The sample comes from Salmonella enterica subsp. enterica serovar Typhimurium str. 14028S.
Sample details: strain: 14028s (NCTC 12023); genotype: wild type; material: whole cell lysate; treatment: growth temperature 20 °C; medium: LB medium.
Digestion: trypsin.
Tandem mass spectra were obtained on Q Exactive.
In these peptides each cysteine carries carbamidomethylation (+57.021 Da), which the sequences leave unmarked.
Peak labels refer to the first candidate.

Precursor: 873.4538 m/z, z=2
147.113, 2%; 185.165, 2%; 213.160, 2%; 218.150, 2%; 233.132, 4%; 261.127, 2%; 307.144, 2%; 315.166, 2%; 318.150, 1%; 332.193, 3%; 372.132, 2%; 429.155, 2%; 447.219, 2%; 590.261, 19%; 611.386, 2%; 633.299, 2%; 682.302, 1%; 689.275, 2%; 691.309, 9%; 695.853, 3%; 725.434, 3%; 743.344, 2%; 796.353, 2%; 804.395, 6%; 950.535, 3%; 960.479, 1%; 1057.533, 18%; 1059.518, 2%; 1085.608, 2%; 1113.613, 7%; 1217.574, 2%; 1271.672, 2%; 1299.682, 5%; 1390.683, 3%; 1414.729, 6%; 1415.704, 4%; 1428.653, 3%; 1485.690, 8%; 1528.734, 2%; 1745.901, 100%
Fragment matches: y1 +K 147.113; y2 +A 218.150; y3 +N 332.193; y4 +D 447.219; y5 +W 633.299; y6 +Y 796.353; b2 +IV 213.160; b5 +LER 611.386; b6 +N 725.434; b8 +PQ 950.535; b9 +Y 1113.613; b10 +W 1299.682; b11 +D 1414.729; b12 +N 1528.734; y3-NH3 315.166; a2 185.165; a9 1085.608; precursor 1745.901
Top hit: IVLERNPQYWDNAK
How sure: 99%
Lower-ranked matches: none close
Mods: none | Calculated monoisotopic mass: 1744.8897 Da | Matched intensity: 60% | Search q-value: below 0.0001 | Measured neutral mass: 1744.893 Da